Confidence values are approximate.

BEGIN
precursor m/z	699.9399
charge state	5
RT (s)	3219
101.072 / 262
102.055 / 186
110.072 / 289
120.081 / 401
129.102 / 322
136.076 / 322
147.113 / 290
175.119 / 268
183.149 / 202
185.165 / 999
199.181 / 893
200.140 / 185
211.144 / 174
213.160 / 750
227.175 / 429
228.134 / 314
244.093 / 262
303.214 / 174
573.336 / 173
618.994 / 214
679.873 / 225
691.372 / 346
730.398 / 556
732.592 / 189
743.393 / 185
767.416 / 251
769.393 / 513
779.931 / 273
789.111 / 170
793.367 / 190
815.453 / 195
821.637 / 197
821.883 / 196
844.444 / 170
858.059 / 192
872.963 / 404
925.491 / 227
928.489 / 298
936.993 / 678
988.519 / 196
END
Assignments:
102.055,imm E
110.072,imm H
175.119,y1
185.165,a2
213.160,b2
573.336,y5
767.416,y7
769.393,y15++
925.491,y9
Proposed peptides:
* VLLNEGANIEDHNENGHTPLMEAASAGHVEVAR as its M+1 isotope - 45%
* VLLNEGANIEDHNEN[Deamidated]GHTPLMEAASAGHVEVAR - 5%
* another sequence or form - 50%
Measured neutral mass: 3494.663 Da (M+1 peak)

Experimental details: Source organism: Homo sapiens. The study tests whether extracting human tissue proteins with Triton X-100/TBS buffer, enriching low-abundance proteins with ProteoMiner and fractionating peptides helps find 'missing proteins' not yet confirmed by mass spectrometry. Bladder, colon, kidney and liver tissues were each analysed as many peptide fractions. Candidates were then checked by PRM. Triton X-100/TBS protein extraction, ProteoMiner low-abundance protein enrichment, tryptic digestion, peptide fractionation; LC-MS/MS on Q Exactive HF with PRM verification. Experimental condition: material: kidney tissue; method: LC-MS/MS, Q Exactive HF. Protein digestion was performed with trypsin. Fragmentation by HCD.